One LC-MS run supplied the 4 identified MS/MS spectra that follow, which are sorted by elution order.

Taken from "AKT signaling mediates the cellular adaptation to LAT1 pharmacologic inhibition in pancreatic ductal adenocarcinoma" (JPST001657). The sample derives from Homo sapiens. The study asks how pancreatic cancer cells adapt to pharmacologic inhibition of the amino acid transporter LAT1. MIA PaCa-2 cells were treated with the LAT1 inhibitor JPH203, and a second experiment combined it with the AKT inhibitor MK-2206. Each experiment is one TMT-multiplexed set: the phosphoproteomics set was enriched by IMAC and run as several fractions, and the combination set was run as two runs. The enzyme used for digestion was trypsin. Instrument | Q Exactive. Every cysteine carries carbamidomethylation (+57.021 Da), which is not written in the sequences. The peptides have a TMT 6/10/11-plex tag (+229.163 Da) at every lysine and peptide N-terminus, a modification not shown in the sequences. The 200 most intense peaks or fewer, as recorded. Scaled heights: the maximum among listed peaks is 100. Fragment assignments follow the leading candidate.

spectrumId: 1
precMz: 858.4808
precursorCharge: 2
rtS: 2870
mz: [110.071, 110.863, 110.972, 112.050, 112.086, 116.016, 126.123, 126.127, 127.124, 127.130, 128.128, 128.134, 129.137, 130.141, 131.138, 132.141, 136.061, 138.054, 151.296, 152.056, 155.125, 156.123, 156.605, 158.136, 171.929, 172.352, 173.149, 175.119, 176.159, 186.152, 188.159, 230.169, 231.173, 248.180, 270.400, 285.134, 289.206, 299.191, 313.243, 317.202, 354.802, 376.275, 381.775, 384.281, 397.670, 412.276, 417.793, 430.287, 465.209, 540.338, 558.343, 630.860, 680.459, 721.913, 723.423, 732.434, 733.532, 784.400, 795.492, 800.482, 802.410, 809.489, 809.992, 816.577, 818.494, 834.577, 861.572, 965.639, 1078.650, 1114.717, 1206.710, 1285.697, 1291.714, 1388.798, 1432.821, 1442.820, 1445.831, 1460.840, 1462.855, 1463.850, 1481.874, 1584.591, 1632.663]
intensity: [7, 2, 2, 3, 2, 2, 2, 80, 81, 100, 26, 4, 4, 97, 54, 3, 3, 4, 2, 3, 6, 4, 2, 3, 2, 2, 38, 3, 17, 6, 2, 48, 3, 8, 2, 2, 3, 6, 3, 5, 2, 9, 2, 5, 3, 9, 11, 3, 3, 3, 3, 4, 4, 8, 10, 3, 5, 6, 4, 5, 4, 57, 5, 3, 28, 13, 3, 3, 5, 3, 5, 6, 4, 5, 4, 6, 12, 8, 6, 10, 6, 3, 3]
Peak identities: 126.123 -> reporter; 126.127 -> reporter; 127.124 -> reporter; 127.130 -> reporter; 128.128 -> reporter; 128.134 -> reporter; 129.137 -> reporter; 130.141 -> reporter; 131.138 -> reporter; 132.141 -> reporter 13C; 230.169 -> whole tag; 231.173 -> whole tag 13C; 376.275 -> y1; 412.276 -> b2-H3PO4; 540.338 -> b3-H3PO4; 733.532 -> y2; 784.400 -> b5-H3PO4; 809.489 -> p-H3PO4^2; 809.992 -> p-H3PO4^2 13C; 834.577 -> y3; 1078.650 -> y5; 1206.710 -> y6
Call: S(ph)IQEDTKK [98%]
Error: -0.3 ppm

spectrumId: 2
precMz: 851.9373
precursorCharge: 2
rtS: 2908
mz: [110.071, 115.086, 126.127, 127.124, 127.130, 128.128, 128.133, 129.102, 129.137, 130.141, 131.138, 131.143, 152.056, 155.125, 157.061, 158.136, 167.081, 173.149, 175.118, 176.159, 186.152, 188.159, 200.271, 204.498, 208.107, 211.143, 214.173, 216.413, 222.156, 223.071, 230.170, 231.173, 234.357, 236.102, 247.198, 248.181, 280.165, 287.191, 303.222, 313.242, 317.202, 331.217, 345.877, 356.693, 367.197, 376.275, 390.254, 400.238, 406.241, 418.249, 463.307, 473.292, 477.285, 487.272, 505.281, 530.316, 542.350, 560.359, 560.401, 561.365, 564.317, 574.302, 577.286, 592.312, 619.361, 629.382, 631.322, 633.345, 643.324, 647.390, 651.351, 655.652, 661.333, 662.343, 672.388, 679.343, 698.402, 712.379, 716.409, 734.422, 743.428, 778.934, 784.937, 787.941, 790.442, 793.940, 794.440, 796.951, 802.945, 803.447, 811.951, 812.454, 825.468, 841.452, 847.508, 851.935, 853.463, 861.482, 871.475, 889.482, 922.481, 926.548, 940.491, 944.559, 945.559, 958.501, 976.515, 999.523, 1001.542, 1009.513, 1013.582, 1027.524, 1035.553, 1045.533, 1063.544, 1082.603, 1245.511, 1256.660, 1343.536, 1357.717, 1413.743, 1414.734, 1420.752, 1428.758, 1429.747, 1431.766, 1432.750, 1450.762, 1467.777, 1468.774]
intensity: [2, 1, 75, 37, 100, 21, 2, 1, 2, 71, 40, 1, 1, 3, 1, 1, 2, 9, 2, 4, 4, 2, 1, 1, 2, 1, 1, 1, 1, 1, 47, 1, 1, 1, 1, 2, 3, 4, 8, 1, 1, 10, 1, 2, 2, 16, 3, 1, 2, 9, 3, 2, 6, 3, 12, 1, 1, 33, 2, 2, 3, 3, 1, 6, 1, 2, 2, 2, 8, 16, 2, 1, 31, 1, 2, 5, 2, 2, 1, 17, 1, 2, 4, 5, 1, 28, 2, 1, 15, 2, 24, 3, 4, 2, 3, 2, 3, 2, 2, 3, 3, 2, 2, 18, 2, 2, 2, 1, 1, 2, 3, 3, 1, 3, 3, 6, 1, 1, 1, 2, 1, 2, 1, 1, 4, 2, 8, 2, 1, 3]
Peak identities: 126.127 -> reporter; 127.124 -> reporter; 127.130 -> reporter; 128.128 -> reporter; 128.133 -> reporter; 129.137 -> reporter; 130.141 -> reporter; 131.138 -> reporter; 131.143 -> reporter; 211.143 -> internal-PL; 230.170 -> whole tag; 231.173 -> whole tag 13C; 303.222 -> a1; 331.217 -> b1; 376.275 -> y1; 390.254 -> a2; 400.238 -> b2-H2O; 418.249 -> b2; 463.307 -> y2; 477.285 -> a3; 487.272 -> b3-H2O; 505.281 -> b3; 542.350 -> y3-H2O; 560.359 -> y3; 561.365 -> y3 13C; 564.317 -> a4; 574.302 -> b4-H2O; 592.312 -> b4; 629.382 -> y4-H2O; 647.390 -> y4; 661.333 -> b5-H3PO4; 662.343 -> b5-H3PO4 13C; 716.409 -> y5-H2O; 734.422 -> y5; 802.945 -> p-H3PO4^2; 803.447 -> p-H3PO4^2 13C; 847.508 -> y6; 851.935 -> p^2; 871.475 -> b7-H3PO4; 926.548 -> y7-H2O; 944.559 -> y7; 945.559 -> y7 13C; 958.501 -> b8-H3PO4; 1013.582 -> y8-H3PO4; 1045.533 -> b9-H3PO4
Call: TSSSS(ph)PLSSPSK [99%]
Error: +0.5 ppm

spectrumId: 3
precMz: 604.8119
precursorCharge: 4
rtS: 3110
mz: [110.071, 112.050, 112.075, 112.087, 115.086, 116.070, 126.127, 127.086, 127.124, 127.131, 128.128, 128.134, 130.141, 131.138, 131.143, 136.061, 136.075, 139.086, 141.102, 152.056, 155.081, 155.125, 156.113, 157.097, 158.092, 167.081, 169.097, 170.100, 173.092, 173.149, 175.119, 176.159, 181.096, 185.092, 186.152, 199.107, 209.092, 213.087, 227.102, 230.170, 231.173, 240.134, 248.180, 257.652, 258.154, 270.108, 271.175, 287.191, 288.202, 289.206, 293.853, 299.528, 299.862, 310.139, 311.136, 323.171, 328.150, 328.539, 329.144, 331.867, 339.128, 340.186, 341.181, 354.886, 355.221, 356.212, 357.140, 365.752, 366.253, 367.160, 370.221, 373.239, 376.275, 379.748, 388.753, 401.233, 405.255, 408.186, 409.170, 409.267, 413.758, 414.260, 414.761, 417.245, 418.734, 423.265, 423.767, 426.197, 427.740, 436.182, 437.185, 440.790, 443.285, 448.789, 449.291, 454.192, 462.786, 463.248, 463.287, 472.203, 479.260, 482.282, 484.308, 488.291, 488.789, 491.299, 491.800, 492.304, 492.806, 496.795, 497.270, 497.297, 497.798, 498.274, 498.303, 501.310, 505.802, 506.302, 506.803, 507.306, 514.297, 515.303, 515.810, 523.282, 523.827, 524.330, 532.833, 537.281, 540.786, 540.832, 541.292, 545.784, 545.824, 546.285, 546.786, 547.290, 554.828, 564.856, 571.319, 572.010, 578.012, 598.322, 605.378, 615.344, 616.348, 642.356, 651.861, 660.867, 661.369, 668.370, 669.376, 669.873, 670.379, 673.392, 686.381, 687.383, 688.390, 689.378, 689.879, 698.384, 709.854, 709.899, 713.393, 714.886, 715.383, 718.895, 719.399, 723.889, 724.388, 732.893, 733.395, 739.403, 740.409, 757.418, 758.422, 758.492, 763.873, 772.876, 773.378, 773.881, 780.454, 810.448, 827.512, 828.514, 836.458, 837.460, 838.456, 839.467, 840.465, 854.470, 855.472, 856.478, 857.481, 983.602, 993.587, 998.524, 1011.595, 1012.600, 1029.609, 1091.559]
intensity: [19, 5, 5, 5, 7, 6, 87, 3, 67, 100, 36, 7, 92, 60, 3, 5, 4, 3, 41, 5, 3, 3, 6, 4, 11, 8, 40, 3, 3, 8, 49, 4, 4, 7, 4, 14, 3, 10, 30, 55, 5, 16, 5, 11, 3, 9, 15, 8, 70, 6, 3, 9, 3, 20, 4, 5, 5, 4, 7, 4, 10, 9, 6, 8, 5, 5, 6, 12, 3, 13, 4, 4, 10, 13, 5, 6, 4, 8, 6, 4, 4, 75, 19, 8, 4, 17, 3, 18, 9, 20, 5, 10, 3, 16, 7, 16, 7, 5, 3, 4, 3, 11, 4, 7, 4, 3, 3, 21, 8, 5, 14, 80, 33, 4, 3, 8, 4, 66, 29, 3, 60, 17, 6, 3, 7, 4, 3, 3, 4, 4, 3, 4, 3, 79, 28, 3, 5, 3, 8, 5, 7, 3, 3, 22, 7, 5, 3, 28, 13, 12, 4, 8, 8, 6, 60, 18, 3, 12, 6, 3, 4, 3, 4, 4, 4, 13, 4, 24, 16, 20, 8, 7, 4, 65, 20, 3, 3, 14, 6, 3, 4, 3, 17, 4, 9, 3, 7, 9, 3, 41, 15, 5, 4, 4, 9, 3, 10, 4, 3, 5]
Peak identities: 112.087 -> imm(R-NH3); 126.127 -> reporter; 127.124 -> reporter; 127.131 -> reporter; 128.128 -> reporter; 128.134 -> reporter; 130.141 -> reporter; 131.138 -> reporter; 131.143 -> reporter; 141.102 -> internal-PA-CO; 155.081 -> internal-AT-H2O; 157.097 -> internal-PS-CO; 158.092 -> y1-NH3; 167.081 -> internal-PS-H2O; 169.097 -> internal-PA; 170.100 -> internal-PA 13C; 173.092 -> internal-AT; 175.119 -> y1; 181.096 -> internal-TP-H2O; 185.092 -> internal-PS; 199.107 -> internal-TP; 209.092 -> internal-PE-H2O; 213.087 -> internal-PD; 227.102 -> internal-PE; 230.170 -> whole tag; 231.173 -> whole tag 13C; 240.134 -> internal-PAA; 257.652 -> y4^2; 258.154 -> y4^2 13C; 270.108 -> internal-PDG; 271.175 -> y2-NH3; 287.191 -> b1; 288.202 -> y2; 289.206 -> y2 13C; 310.139 -> internal-PPD; 328.150 -> internal-TPE; 340.186 -> internal-PEI; 341.181 -> internal-PAAT; 357.140 -> internal-PDGS; 367.160 -> internal-PPDG; 373.239 -> a2; 379.748 -> b3^2; 401.233 -> b2; 414.260 -> b4-H3PO4^2; 414.761 -> b4-H3PO4^2 13C; 417.245 -> y3; 418.734 -> y8-H2O^2; 427.740 -> y8^2; 454.192 -> internal-PPDGS; 462.786 -> b5-H3PO4^2; 463.248 -> b4^2; 463.287 -> b5-H3PO4^2 13C; 497.270 -> y4-NH3; 498.274 -> y4-NH3 13C; 506.302 -> b6-H3PO4^2; 506.803 -> b6-H3PO4^2 13C; 507.306 -> b6-H3PO4^2 13C2; 514.297 -> y4; 515.303 -> y4 13C; 546.285 -> b6-H2O^2; 546.786 -> b6-H2O^2 13C; 547.290 -> b6-H2O^2 13C2; 554.828 -> b7-H3PO4^2; 598.322 -> y5-NH3; 615.344 -> y5; 616.348 -> y5 13C; 660.867 -> b9-H3PO4^2; 661.369 -> b9-H3PO4^2 13C; 668.370 -> y6-H2O; 669.376 -> y6-H2O 13C; 686.381 -> y6; 687.383 -> y6 13C; 688.390 -> y6 13C2; 689.378 -> b10-H3PO4^2; 689.879 -> b10-H3PO4^2 13C; 709.854 -> b9^2; 732.893 -> b11-H3PO4^2; 733.395 -> b11-H3PO4^2 13C; 739.403 -> y7-H2O; 740.409 -> y7-H2O 13C; 757.418 -> y7; 758.422 -> y7 13C; 758.492 -> b3; 772.876 -> b11-H2O^2; 773.378 -> b11-H2O^2 13C; 773.881 -> b11-H2O^2 13C2; 827.512 -> b4-H3PO4; 828.514 -> b4-H3PO4 13C; 836.458 -> y8-H2O; 837.460 -> y8-H2O 13C; 854.470 -> y8; 855.472 -> y8 13C; 856.478 -> y8 13C2; 857.481 -> y8 13C3; 998.524 -> y10; 1011.595 -> b6-H3PO4; 1012.600 -> b6-H3PO4 13C; 1091.559 -> b6-H2O
Call: GNKS(ph)PSPPDGSPAATPEIR [98%]
Error: -0.7 ppm

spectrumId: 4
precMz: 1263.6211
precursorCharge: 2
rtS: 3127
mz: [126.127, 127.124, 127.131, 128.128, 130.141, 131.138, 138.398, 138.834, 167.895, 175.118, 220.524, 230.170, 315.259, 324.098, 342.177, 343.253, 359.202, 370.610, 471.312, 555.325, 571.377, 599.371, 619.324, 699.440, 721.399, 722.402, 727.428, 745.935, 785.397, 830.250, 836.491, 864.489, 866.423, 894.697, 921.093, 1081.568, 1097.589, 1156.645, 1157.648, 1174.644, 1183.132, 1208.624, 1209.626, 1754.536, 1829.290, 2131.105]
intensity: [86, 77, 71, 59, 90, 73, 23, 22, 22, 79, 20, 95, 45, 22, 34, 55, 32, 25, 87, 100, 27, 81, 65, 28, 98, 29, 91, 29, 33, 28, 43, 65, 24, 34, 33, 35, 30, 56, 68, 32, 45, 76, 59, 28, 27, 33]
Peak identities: 126.127 -> reporter; 127.124 -> reporter; 127.131 -> reporter; 128.128 -> reporter; 130.141 -> reporter; 131.138 -> reporter; 175.118 -> y1; 230.170 -> whole tag; 315.259 -> a1; 343.253 -> b1; 359.202 -> y3-CH4SO; 471.312 -> b2; 555.325 -> y5-CH4SO; 571.377 -> a3; 599.371 -> b3; 619.324 -> y5; 727.428 -> b4; 785.397 -> y7-H3PO4; 836.491 -> a5; 864.489 -> b5; 1208.624 -> b8; 1209.626 -> b8 13C
Call: LQQQHSEQPPLQPS(ph)PVM(ox)TR [98%]
Error: -1.0 ppm